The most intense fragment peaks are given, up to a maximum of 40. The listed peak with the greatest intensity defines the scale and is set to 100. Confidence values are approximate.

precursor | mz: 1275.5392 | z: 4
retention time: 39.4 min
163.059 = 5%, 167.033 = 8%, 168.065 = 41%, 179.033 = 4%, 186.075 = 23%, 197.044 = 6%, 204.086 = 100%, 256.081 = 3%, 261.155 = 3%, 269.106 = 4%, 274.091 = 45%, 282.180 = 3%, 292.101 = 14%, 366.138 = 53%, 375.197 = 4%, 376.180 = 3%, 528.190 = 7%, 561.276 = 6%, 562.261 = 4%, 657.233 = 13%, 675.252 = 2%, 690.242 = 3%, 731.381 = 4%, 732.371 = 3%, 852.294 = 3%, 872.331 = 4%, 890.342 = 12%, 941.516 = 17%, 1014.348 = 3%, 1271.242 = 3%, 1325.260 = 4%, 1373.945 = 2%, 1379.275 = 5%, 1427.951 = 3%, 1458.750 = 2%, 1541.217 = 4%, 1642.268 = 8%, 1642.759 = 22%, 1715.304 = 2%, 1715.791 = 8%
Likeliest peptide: not identified

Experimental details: The peptides come from proteins digested with trypsin. Fragmentation technique: HCD.